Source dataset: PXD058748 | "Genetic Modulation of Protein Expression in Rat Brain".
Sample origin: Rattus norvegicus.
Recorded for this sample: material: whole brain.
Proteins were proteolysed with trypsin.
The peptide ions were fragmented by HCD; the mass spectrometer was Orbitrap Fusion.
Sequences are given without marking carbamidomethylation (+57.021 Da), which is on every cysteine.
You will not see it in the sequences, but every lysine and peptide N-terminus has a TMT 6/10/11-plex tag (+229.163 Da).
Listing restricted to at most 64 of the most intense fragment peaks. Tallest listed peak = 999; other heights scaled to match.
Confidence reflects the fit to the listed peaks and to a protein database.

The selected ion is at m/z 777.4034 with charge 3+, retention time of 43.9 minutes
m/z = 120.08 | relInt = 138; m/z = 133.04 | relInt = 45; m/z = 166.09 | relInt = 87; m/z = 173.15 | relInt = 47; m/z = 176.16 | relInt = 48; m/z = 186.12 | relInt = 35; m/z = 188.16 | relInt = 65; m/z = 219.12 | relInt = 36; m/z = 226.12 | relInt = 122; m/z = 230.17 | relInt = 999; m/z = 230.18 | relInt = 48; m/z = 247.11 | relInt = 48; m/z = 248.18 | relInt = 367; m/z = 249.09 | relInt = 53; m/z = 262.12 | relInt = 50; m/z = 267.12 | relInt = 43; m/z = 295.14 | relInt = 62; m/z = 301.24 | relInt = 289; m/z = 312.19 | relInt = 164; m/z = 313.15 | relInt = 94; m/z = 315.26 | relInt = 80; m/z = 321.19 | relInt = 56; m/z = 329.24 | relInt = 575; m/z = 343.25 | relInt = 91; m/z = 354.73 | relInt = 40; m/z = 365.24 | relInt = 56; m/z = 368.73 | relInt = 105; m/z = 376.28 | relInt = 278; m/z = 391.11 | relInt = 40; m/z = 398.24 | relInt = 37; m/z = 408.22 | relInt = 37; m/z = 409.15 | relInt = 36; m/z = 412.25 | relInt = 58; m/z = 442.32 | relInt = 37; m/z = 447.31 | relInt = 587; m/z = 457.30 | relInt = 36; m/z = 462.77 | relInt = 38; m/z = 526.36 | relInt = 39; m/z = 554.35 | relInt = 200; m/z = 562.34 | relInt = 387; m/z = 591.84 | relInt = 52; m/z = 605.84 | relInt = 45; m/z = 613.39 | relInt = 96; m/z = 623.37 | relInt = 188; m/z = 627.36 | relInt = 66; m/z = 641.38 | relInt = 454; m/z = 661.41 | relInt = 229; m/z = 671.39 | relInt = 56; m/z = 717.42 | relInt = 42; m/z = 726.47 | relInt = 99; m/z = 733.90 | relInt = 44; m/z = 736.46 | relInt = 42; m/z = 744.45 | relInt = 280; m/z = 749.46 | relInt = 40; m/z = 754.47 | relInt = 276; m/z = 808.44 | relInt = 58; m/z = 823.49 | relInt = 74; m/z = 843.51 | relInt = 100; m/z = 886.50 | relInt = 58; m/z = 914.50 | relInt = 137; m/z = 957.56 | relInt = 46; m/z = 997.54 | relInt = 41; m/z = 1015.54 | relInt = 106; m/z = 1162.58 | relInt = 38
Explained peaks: imm F 120.08 | imm C(cam) 133.04 | int(VM[Oxidation]-CO) 219.12 | int(PQ) 226.12 | cleaved tag 230.17 | int(VM[Oxidation]) 247.11 | int(TM[Oxidation]) 249.09 | int(FN) 262.12 | int(PQS-H2O) 295.14 | a1 301.24 | int(PQS) 313.15 | b1 329.24 | y1 376.28 | int(M[Oxidation]FN) 409.15 | y2 447.31 | a3 526.36 | b3 554.35 | y3 562.34 | a4 613.39 | b4-H2O 623.37 | b4 641.38 | y4 661.41 | a5 726.47 | b5-H2O 736.46 | y5-CH4SO 744.45 | b5 754.47 | y5 808.44 | y6-CH4SO 843.51 | a6 886.50 | b6 914.50 | y7-CH4SO 957.56 | b7-H2O 997.54 | b7 1015.54 | b8 1162.58
Leading candidate: VPQSICTM[Oxidation]FNVM[Oxidation]VDAK, 99%
Formula: C95[13C]8H170N22[15N]2O30S3; Precursor error: -0.1 ppm; Share of listed intensity explained: 76%; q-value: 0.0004; Protein's organism: Rattus norvegicus; Order taken from the database: P2-Q3, F9-V11